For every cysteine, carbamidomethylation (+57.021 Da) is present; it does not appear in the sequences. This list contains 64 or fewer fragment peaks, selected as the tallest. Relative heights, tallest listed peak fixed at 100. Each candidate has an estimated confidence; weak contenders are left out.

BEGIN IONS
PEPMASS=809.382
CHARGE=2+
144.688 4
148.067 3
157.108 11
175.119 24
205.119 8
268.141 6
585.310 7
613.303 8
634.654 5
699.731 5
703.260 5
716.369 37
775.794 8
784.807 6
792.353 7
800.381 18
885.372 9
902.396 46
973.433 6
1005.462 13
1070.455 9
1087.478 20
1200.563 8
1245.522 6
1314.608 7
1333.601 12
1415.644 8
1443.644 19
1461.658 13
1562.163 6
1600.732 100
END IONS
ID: RQAQESSDANLNER (prob. 0.99)
Molecular formula: C62H104N24O27
Calculated mass: 1616.7503 Da
Intensity explained: 65%
Cleavages seen: 9 of 13
Protein match: Ras GTPase-activating protein-binding protein gtbp-1 (gtbp-1, Q21351)
Position in protein: 313-326
Order not fixed by the main ion series: A3-E5, S6-D8
Fragment ions: y1-H2O = 157.108 | y1 = 175.119 | b2-NH3 = 268.141 | a5 = 585.310 | b5 = 613.303 | y6 = 716.369 | p-H2O 2+ = 800.381 | b8-NH3 = 885.372 | b8 = 902.396 | b9 = 973.433 | y9 = 1005.462 | b10-NH3 = 1070.455 | b10 = 1087.478 | b11 = 1200.563 | y11-NH3 = 1245.522 | b12 = 1314.608 | y12 = 1333.601 | a13 = 1415.644 | b13 = 1443.644 | y13 = 1461.658

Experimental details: Organism of origin: Caenorhabditis elegans. Recorded for this sample: strain: syp-4::ha(ie29); gfp::cosa-1(meIs8); genotype: HA-tagged SYP-4, GFP-tagged COSA-1; material: meiotic nuclei from germline; time: young adult (48 hours after L1); medium: peptone-enriched nematode growth medium with E. coli OP50; treatment: bait: anti-HA antibody (SYP-4::HA); extract: anti-HA immunoprecipitation, in-gel digestion. Proteolytic enzyme: chymotrypsin.